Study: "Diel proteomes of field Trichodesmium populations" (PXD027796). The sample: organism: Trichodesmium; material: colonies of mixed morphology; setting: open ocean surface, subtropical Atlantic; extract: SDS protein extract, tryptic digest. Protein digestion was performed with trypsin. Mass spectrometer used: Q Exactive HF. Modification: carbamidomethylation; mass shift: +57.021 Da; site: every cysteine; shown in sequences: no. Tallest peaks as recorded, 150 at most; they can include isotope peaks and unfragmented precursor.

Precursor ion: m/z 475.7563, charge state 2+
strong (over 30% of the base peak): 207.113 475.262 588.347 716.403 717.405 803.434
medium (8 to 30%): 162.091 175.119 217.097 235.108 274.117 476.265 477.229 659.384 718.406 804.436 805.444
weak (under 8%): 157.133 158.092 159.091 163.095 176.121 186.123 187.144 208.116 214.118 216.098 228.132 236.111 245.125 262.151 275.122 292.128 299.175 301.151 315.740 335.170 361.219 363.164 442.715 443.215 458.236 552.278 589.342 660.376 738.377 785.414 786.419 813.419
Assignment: FSGAINVSR
ID confidence: almost certain, 99%
Other candidates: n/a
Intensity explained: 76%; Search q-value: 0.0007; Residues the ladder does not order: I5-N6
Assigned peaks: 175.119: y1, 262.151: y2, 361.219: y3, 588.347: y5, 659.384: y6, 716.403: y7, 803.434: y8, 235.108: b2, 292.128: b3, 363.164: b4, 158.092: y1-NH3, 245.125: y2-NH3, 217.097: b2-H2O, 274.117: b3-H2O, 458.236: b5-H2O, 207.113: a2, 335.170: a4, 186.123: int(NV-CO), 214.118: int(NV), 216.098: int(SGA), 228.132: int(IN), 301.151: int(NVS), 176.121: y1 iso1, 208.116: a2 iso1, 236.111: b2 iso1, 275.122: b3-H2O iso1, 717.405: y7 iso1, 718.406: y7 iso2, 804.436: y8 iso1, 805.444: y8 iso2